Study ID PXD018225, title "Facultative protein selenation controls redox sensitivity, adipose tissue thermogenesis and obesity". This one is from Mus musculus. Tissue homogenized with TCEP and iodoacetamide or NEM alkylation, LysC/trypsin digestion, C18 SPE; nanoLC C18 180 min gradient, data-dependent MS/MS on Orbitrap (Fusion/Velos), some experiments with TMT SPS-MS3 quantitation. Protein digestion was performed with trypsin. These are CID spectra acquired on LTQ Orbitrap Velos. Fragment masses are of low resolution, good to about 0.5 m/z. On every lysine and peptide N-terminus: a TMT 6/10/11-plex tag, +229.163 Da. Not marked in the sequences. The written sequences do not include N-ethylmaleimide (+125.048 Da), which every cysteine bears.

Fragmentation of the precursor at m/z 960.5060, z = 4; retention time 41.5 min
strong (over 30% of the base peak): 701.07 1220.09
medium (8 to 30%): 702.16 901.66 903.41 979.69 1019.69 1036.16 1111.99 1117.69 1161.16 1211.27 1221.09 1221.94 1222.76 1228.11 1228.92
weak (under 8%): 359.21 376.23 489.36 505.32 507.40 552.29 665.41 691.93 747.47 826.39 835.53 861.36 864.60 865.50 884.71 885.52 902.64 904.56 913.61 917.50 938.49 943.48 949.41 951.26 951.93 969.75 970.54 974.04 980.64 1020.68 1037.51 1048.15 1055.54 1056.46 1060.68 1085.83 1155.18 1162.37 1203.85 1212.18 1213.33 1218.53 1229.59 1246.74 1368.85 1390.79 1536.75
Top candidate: ETAEQDRPSPNNTVGLVGQTDAPEVTREELK
Confidence: 99%
Mods: only the fixed ones
Precursor error: +5.2 ppm
Bonds covered: 16 of 30
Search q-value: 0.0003
Source protein: Integrator complex subunit 2 (Ints2, Q80UK8)
Protein positions: 891-921
Protein's organism: Mus musculus
Neutral mass: 3837.995 Da
Order not fixed by the main ion series: T2-D6, P8-T13, T20-D21, P23-E24, V25-R27
Ion assignments: 376.23 = y1 | 489.36 = y2 | 747.47 = y4 | 552.29 = y7^2 | 665.41 = y9^2 | 701.07 = y10^2 | 901.66 = y14^2 | 951.26 = y15^2 | 1036.16 = y17^2 | 1390.79 = y24^2 | 979.69 = y25^3 | 1161.16 = y30^3 | 835.53 = b13^2 | 913.61 = b15^2 | 1019.69 = b17^2 | 1048.15 = b18^2 | 1111.99 = b19^2 | 1220.09 = b21^2 | 1368.85 = b24^2 | 1117.69 = b29^3 | 1211.27 = b21-H2O^2 | 903.41 = b6 or y5